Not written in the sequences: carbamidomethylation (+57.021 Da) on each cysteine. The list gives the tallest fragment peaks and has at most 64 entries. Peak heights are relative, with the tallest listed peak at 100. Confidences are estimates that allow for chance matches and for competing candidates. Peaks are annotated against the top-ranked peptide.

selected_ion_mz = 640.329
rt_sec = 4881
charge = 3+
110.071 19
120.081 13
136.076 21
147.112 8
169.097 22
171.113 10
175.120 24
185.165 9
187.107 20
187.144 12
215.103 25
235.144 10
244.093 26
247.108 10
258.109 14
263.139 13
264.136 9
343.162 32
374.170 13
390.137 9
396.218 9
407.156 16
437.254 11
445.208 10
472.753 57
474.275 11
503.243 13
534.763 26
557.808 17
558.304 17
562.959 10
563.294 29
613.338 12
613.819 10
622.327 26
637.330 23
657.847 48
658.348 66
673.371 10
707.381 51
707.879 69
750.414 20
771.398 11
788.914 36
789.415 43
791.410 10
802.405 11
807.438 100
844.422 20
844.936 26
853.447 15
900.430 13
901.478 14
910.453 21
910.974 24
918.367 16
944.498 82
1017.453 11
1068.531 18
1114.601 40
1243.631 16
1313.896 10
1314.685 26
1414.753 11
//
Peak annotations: y_1 +R 175.120; y_3 +YV 437.254; y_5 +AE 637.330; y_6 +L 750.414; y_7 +G 807.438; y_8 +H 944.498; y_8++ 472.753; y_10 +GI 1114.601; y_10++ 557.808; y_11 +E 1243.631; y_11++ 622.327; y_12 +A 1314.685; y_12++ 657.847; y_13++ +V 707.381; y_14++ +Y 788.914; y_16++ +DQ 910.453; b_2 +VD 215.103; b_3 +Q 343.162; y_11-NH3++ 613.819; y_15-NH3++ 844.422; a_2 187.107; internal VA 171.113; internal YV-CO 235.144; internal DQ 244.093; internal AEG 258.109; internal YV 263.139; internal DQY 407.156; Imm-H 110.071; Imm-Y 136.076; y_12++ isotope 658.348; y_13++ isotope 707.879; y_14++ isotope 789.415
Likeliest peptide: VDQYVAEGIHGLAEYVR - 99%
Modified residues: none | Chemical formula: C86H131N23O27 | Share of listed intensity explained: 70% | Bond coverage: 13 of 16 | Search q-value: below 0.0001 | Species: Toxoplasma gondii | Neutral mass: 1917.965 Da | Order not shown by the fragments: G8-I9, A13-E14, Y15-V16

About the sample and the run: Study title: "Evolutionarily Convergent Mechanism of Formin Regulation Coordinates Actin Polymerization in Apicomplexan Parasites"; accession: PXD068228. Organism: Toxoplasma gondii ME49. Conditions of this sample: strain: ME49; extract: in-gel tryptic digest. Digestion protease: trypsin. Recorded on Orbitrap Eclipse.